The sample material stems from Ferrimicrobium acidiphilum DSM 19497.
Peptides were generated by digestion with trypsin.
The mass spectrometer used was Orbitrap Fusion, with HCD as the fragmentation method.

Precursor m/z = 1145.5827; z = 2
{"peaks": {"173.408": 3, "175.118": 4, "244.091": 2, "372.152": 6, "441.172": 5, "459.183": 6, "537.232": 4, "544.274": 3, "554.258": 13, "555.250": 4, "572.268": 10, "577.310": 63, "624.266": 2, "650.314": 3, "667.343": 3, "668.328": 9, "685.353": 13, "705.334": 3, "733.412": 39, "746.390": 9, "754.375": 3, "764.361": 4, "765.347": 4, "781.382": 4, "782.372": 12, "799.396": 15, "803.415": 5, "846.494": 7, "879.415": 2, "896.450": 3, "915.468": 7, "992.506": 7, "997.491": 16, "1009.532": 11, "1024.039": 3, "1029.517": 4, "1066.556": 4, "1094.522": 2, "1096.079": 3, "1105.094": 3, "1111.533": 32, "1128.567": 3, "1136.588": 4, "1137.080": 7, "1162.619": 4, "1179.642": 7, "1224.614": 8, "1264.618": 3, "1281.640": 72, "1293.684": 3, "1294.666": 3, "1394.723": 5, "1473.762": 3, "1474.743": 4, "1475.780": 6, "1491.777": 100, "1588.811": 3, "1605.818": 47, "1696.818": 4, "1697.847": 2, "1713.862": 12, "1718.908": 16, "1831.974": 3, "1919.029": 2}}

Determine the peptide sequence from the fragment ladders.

The precursor's neutral mass is 2289.151 Da, given m/z 1145.5827 and charge 2+.

The y series goes from the C-terminus, and its starting value is water plus a proton (19.018):
y1 175.118: +156.100 = R
y 577.310: +402.192 = an open gap
y 733.412: +156.102 = R
y 846.494: +113.082 = L/I
y 997.491: +150.997 = C(+47.98)
y 1111.533: +114.042 = N
y 1224.614: +113.081 = L/I
y 1281.640: +57.026 = G
y 1394.723: +113.083 = L/I
y 1491.777: +97.054 = P
y 1605.818: +114.041 = N
y 1718.908: +113.090 = L/I
y 1831.974: +113.066 = L/I
How far from the last y ion to MH+? 458.18 = an open gap

Start at 1.007 (a proton) and follow the b series from the N-terminus:
b2 244.091: +243.084 = a gap (could be D + Q, or E + N, or G + W, in either order)
b3 372.152: +128.061 = Q
b4 459.183: +87.031 = S
b5 572.268: +113.085 = L/I
b6 685.353: +113.085 = L/I
b7 799.396: +114.043 = N
b8 896.450: +97.054 = P
b9 1009.532: +113.082 = L/I
b10 1066.556: +57.024 = G
b11 1179.642: +113.086 = L/I
b12 1293.684: +114.042 = N
b 1713.862: +420.178 = an open gap

Result: <gap 243.084>QSLLNPLGLNC[Trioxidation]LR<gap 402.192>R, incomplete where a mass is shown. Any L could be I.

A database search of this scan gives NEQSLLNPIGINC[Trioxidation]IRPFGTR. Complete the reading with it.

NE accounts for the 243.084 gap (calc. 243.086).
PFGT accounts for the 402.192 gap (calc. 402.190).
The whole peptide comes to 2289.154 Da, against 2289.151 measured.

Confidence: fairly high
Peak identities:
1491.777 y13
1281.640 y11
577.310 y5
1605.818 y14
733.412 y6
1111.533 y9
1718.908 y15
997.491 y8
799.396 b7
685.353 b6
554.258 b5-H2O
1713.862 b15
782.372 b7-NH3
1009.532 b9
572.268 b5
668.328 b6-NH3
746.390 y13(2+)
1224.614 y10
1137.080 precursor-NH3(2+)
1179.642 b11
846.494 y7
992.506 b9-NH3
459.183 b4
372.152 b3
1394.723 y12
803.415 y14(2+)
441.172 b4-H2O
1136.588 precursor-H2O(2+)
175.118 y1
781.382 b7-H2O
1066.556 b10
1474.743 y13-NH3
1162.619 b11-NH3
1293.684 b12
667.343 b6-H2O
544.274 a5
896.450 b8
1024.039 y18(2+)
1473.762 y13-H2O
1831.974 y16
1264.618 y11-NH3
879.415 b8-NH3
1919.029 y17
244.091 b2